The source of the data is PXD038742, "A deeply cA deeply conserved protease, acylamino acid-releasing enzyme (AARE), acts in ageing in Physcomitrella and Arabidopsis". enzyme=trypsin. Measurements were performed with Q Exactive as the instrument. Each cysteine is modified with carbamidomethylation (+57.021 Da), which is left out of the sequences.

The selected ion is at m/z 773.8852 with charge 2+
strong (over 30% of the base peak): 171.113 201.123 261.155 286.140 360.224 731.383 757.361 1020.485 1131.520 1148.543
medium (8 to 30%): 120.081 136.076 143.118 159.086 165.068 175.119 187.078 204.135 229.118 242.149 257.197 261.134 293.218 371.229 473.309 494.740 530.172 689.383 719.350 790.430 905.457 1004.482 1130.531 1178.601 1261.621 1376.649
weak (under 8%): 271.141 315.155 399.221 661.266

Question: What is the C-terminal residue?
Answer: Residue: lysine (K).

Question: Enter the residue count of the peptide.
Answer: Length: 15 residues.

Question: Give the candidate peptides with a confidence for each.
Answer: {"VADIQDDTSEIVGGK": 0.99}

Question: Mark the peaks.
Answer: [(143.118, "a2"), (171.113, "b2"), (201.123, "internal DI-CO"), (204.135, "y2"), (229.118, "internal DI"), (242.149, "internal IQ"), (261.155, "y3"), (286.140, "b3"), (360.224, "y4"), (371.229, "a4"), (399.221, "b4"), (473.309, "y5"), (689.383, "y7"), (790.430, "y8"), (905.457, "y9"), (1020.485, "y10"), (1130.531, "y11-H2O"), (1131.520, "y11-NH3"), (1148.543, "y11"), (1261.621, "y12"), (1376.649, "y13")]

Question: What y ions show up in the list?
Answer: y2, y3, y4, y5, y7, y8, y9, y10, y11, y12 and y13.

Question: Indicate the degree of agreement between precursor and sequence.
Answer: Theory gives m/z 773.8834; the error is then +2.3 ppm.

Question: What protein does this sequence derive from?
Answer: Lipoxygenase (LOC112292817, A4ZFY7, Physcomitrium patens), residues 104 to 118; the same sequence is also encoded elsewhere (other genes: 3).